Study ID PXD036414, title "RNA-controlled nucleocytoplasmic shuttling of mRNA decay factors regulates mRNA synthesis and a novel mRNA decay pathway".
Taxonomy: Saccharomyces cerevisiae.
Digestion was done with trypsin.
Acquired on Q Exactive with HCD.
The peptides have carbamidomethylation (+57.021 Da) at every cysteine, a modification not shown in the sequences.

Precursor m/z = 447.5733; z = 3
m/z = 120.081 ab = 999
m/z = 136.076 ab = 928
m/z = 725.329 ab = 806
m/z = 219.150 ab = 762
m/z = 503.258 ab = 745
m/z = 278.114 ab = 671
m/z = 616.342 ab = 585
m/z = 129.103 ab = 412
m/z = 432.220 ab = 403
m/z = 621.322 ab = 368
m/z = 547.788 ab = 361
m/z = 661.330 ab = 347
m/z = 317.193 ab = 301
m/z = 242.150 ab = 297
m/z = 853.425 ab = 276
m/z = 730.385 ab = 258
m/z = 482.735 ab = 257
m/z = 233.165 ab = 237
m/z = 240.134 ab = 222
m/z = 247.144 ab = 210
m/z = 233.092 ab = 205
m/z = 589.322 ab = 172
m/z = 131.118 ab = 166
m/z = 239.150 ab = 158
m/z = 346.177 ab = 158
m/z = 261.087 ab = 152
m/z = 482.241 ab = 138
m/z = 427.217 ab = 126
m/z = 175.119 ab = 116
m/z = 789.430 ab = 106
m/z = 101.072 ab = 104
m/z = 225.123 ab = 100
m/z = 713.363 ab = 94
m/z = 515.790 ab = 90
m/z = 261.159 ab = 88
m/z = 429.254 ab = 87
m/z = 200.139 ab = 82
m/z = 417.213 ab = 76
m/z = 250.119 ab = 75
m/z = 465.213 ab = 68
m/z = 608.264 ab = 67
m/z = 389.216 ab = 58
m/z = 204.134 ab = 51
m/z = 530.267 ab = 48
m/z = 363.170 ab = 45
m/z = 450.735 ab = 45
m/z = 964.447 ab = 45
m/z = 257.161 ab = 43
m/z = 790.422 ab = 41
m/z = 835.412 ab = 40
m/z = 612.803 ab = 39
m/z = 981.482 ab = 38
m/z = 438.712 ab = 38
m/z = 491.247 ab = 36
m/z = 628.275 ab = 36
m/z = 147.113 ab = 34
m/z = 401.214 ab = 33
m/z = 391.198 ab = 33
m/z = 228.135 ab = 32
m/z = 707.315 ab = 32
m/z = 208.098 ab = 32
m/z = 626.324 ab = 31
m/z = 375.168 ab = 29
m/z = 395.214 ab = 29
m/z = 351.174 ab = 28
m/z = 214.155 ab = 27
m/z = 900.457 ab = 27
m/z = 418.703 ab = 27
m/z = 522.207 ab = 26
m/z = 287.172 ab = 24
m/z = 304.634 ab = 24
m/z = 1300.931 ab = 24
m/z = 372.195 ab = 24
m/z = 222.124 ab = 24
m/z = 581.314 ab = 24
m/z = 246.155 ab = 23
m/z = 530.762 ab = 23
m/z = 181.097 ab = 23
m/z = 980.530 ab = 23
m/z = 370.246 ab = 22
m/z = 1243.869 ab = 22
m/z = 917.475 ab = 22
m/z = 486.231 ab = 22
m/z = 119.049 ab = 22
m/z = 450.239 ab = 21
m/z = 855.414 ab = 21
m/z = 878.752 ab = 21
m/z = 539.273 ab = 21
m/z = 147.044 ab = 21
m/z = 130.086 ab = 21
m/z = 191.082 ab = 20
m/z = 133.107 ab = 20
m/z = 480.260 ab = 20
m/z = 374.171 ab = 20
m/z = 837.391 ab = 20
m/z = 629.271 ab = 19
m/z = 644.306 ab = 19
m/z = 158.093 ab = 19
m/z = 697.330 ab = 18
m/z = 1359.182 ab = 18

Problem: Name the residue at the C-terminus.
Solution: The residue is lysine (K).

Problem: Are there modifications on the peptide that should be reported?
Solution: Yes. Modification(s): oxidation on M9.

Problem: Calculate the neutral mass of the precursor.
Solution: First m/z − 1.00728, then × 3: 1339.698 Da.

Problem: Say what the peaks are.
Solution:
m/z 120.081: immonium F
m/z 136.076: immonium Y
m/z 725.329: y6
m/z 219.150: a2
m/z 278.114: internal-YN
m/z 129.103: y1-H2O
m/z 621.322: y10++
m/z 547.788: y9++
m/z 661.330: y6-CH4SO
m/z 242.150: internal-LQ
m/z 853.425: y7
m/z 482.735: y8-NH3++
m/z 233.165: internal-FL-CO
m/z 247.144: b2
m/z 589.322: y10-CH4SO++
m/z 427.217: y7++
m/z 789.430: y7-CH4SO
m/z 101.072: immonium Q
m/z 515.790: y9-CH4SO++
m/z 261.159: internal-FL
m/z 250.119: internal-YN-CO
m/z 465.213: y4
m/z 389.216: internal-FLQ
m/z 204.134: y2
m/z 363.170: y6++
m/z 257.161: internal-QK
m/z 612.803: y10-NH3++
m/z 981.482: y8
m/z 491.247: y8++
m/z 628.275: y5
m/z 147.113: y1
m/z 401.214: y4-CH4SO
m/z 375.168: internal-PYN
m/z 395.214: y7-CH4SO++
m/z 351.174: y3
m/z 214.155: internal-LQ-CO
m/z 418.703: y7-NH3++
m/z 287.172: y3-CH4SO
m/z 370.246: internal-LQK
m/z 539.273: y9-NH3++
m/z 130.086: y1-NH3

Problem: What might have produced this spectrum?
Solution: VFLQKPYNM(ox)GK (confidence 0.99)